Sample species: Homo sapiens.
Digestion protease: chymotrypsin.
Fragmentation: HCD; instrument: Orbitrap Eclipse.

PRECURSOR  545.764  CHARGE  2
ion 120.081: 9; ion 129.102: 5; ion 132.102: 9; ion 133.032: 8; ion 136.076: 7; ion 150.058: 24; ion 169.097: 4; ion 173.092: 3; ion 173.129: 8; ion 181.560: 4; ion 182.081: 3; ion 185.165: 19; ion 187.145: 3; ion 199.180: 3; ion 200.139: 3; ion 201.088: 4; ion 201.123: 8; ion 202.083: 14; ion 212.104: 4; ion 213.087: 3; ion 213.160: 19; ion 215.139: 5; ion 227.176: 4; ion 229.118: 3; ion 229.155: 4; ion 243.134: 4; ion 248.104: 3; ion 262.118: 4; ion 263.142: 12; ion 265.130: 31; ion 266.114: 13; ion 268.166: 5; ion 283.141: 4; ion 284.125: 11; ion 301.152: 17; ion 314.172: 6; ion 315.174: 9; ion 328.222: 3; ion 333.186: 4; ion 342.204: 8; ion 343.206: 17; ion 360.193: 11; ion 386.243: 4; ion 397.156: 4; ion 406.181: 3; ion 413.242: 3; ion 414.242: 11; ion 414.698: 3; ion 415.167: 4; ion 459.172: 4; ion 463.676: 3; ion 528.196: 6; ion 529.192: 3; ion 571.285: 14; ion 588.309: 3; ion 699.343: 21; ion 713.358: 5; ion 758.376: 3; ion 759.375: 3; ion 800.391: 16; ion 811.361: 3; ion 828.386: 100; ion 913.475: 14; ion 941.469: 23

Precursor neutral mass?
That works out to 1089.513 Da: (m/z − 1.00728) × 2.

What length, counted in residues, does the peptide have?
The peptide is 9 residues long.

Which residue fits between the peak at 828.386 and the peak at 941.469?
gap=113.083; residue=leucine or isoleucine (L/I); residue mass=113.084

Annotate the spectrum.
828.39 is b7 | 150.06 is y1 | 941.47 is b8 | 699.34 is b6 | 800.39 is a7 | 571.29 is b5 | 913.48 is a8 | 263.14 is y2 | 201.12 is a2 | 414.70 is b7²⁺ | 811.36 is b7-NH3 | 406.18 is b7-NH3²⁺ | 229.12 is b2

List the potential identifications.
DLRADQELM
Conf.: firm, 99%

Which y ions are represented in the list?
y1 and y2.

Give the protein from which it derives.
Guanine nucleotide-binding protein G(I)/G(S)/G(T) subunit beta-1 (GNB1, P62873), residues 254 to 262.